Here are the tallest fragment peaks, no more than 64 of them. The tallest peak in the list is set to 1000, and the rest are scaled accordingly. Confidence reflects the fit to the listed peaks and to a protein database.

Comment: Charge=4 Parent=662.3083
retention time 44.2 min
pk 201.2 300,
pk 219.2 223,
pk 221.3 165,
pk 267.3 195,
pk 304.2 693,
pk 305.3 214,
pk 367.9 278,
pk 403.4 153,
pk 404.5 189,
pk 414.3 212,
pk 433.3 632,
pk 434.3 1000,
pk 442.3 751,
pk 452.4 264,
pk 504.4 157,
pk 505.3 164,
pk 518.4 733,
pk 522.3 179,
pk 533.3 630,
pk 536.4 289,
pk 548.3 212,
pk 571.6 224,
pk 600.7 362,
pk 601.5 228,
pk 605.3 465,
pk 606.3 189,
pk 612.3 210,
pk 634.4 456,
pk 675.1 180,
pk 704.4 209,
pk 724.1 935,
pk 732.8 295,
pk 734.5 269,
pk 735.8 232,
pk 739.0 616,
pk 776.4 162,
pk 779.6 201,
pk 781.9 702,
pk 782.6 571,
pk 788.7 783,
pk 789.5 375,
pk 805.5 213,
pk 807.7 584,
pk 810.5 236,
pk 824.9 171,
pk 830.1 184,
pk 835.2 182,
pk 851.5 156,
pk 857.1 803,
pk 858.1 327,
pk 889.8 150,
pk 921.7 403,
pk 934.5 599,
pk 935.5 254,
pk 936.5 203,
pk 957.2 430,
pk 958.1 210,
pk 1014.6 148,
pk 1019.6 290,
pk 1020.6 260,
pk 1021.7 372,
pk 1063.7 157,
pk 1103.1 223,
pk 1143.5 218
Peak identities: {"y2 +ER": 304.2, "y3 +E": 433.3, "y4 +D": 548.3, "y5 +G": 605.3, "y6 +V": 704.4, "y7 +F": 851.5, "y10^3+ +YER": 434.3, "y11^2+ +F": 724.1, "y12^2+ +E": 788.7, "y13^2+ +H": 857.1, "y14^2+ +E": 921.7, "y15^2+ +A": 957.2, "y17^2+ +YE": 1103.1, "y17^3+": 735.8, "b1 +[+304.2054]-H": 442.3, "b3 +YE": 734.5, "b3^2+": 367.9, "b4 +A": 805.5, "b4^2+": 403.4, "b5 +E": 934.5, "b6^2+ +H": 536.4, "b7^2+ +E": 600.7, "b15^3+": 739.0, "b16^3+ +E": 781.9, "y12-H2O^2+": 779.6, "a1": 414.3, "y8^2+ or b9^3+": 504.4, "y16^2+ or b13^2+": 1021.7, "y5 isotope": 606.3, "b5 isotope": 935.5}
First choice: [+304.2054]-HYEAEHEFYERFVGDEER [almost certain, 99%]
Formula: C111[13C]7H164N31[15N]O38
Theoretical neutral mass: 2645.2089 Da
Precursor mass error: -1.8 ppm
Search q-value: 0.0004
Neutral mass: 2645.204 Da
Residues whose order the peaks leave open: Y2-E3, Y9-R11, E17-R18

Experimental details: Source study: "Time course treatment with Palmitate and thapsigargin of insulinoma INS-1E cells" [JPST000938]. The sample originates from Rattus rattus. The sample: material: INS-1E insulinoma cells; strain: INS-1E. The sample was digested using trypsin. The mass spectrometer used was LTQ Orbitrap Velos, with CID as the fragmentation method. Expect fragment mass errors of up to 0.5 m/z.